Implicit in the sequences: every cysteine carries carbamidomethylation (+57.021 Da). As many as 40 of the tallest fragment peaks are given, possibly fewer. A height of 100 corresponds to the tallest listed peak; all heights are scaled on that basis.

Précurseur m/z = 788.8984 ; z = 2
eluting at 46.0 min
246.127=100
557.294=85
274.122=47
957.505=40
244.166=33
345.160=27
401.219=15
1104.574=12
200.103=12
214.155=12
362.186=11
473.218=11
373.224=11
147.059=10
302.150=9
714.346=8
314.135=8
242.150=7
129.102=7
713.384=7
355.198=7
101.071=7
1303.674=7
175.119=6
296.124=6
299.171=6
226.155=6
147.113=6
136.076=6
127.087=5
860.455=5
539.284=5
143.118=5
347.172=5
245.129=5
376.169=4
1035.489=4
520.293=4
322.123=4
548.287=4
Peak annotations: 101.071 -> Q immonium; 129.102 -> y1-H2O; 147.059 -> a1; 147.113 -> y1; 200.103 -> AQ internal; 226.155 -> y2-H2O; 244.166 -> y2; 245.129 -> FP internal; 246.127 -> a2; 274.122 -> b2; 296.124 -> PSE-H2O internal; 299.171 -> VAQ internal; 302.150 -> PFG internal; 314.135 -> PSE internal; 345.160 -> b3; 347.172 -> AQF internal; 355.198 -> y3-H2O; 401.219 -> PFGV internal; 473.218 -> b4; 539.284 -> y5-H2O; 557.294 -> y5; 713.384 -> y7; 860.455 -> y8; 957.505 -> y9; 1104.574 -> y10; 1303.674 -> y12
Peptide candidates:
1. [Carbamyl]-MVAQFPFGVPSEPK - 0.99
Monoisotopic mass: 1575.7756 Da
Precursor mass error: +4.2 ppm
Explained intensity: 84%
Bond coverage: 9 of 13
Organism: Homo sapiens

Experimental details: This sample is of Homo sapiens origin. Sample conditions: clinical group: histologically normal; time: adult; material: heart; extract: SDS-PAGE gel protein fractionation; method: gel fractionation, LTQ Orbitrap Velos; fraction: 04. Digestion of the proteins employed trypsin. Precursor fragmentation: HCD.